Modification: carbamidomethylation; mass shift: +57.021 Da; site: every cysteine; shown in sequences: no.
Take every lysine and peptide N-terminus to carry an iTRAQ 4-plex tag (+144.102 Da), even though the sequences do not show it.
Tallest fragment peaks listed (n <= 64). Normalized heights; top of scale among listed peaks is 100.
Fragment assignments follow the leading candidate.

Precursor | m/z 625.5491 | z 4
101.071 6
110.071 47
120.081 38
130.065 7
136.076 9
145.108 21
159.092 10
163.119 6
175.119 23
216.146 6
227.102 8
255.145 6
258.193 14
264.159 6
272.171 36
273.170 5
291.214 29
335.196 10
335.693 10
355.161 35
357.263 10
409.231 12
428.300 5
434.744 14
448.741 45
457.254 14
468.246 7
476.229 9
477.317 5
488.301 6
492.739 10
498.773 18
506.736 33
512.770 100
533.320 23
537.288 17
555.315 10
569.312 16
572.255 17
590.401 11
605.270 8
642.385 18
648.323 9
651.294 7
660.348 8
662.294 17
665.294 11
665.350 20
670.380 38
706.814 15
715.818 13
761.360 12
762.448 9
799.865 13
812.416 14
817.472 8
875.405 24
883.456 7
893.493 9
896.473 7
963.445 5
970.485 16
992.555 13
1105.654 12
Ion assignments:
- y1 +R, 175.119
- y2 +P, 272.171
- y3 +H, 409.231
- y4 +Q, 537.288
- y5 +Q, 665.350
- y6 +F, 812.416
- y7 +A, 883.456
- y8 +S, 970.485
- b1 +A, 216.146
- b3 +ME, 476.229
- b4 +E, 605.270
- b5 +G, 662.294
- b6 +V, 761.360
- b7 +N, 875.405
- b8^2+ +H, 506.736
- b9^2+ +M, 572.255
- b10^2+ +W, 665.294
- b11^2+ +T, 715.818
- y2-NH3, 255.145
- y5-NH3, 648.323
- b11-H2O^2+, 706.814
- b13-H2O^2+, 799.865
- imm. Q, 101.071
- imm. H, 110.071
- imm. F, 120.081
- imm. W, 159.092
- tag ion, 145.108
Peptide candidates:
* AMEEGVNHMWTVSAFQQHPR: firm
Molecular formula: C106[13C]3H163N32[15N]O31S2; Precursor mass error: -1.3 ppm; Bond coverage: 18 of 19; Protein: Glucosamine-6-phosphate deaminase 2 (Gnpda2, Q9CRC9); Observed mass: 2498.167 Da; Residues the ladder does not order: M2-E3

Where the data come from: Taxon: Mus musculus. Enzyme: trypsin. Measurements were performed with Q Exactive as the instrument.